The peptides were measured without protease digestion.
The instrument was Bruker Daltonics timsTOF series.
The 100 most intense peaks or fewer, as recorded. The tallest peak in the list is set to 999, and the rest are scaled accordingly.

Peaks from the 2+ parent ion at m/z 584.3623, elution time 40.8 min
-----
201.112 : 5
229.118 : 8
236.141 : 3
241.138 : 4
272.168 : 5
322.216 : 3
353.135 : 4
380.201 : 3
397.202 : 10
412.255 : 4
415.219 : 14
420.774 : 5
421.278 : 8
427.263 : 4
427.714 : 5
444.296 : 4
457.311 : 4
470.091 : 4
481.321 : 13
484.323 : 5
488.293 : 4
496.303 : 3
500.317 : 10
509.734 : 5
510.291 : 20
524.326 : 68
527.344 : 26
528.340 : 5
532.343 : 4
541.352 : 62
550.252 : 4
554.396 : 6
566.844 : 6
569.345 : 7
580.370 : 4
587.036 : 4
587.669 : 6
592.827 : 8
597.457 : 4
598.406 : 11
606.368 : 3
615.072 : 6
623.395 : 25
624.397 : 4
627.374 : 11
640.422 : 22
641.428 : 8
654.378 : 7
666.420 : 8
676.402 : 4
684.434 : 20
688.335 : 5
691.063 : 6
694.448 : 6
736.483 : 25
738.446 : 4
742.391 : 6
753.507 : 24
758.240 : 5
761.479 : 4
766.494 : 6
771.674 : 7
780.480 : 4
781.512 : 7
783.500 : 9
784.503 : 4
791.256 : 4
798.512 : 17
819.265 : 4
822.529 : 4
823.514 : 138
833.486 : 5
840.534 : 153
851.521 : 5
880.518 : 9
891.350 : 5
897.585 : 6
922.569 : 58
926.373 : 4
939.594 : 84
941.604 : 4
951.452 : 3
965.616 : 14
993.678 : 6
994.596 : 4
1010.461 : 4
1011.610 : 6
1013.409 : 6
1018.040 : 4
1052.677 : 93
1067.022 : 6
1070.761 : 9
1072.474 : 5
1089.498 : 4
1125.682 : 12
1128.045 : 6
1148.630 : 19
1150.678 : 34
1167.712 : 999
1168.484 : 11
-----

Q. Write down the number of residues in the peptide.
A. 10 residues in total.

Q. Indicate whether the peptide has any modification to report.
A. The answer is no.

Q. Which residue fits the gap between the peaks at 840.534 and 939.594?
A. Delta = 99.060; match: valine (V) (residue mass 99.068).

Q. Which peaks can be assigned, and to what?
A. 444.296 y3 +RLR, 541.352 y4 +P, 640.422 y5 +V, 753.507 y6 +L, 840.534 y7 +S, 420.774 y7^2+, 939.594 y8 +V, 1052.677 y9 +I, 229.118 b2 +DI, 415.219 b4 +VS, 627.374 b6 +LV, 880.518 b8 +PR, 427.263 y3-NH3, 524.326 y4-NH3, 623.395 y5-NH3, 736.483 y6-NH3, 822.529 y7-H2O, 823.514 y7-NH3, 412.255 y7-NH3^2+, 922.569 y8-NH3, 397.202 b4-H2O, 510.291 b5-H2O, 488.293 b9-H2O^2+, 1167.712 precursor, 624.397 y5-NH3 M+1, 641.428 y5 M+1

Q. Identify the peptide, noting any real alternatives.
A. DIVSLVPRLR - 0.99

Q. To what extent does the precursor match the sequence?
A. The calculated m/z equals 584.3640; accordingly, the error equals -3.0 ppm.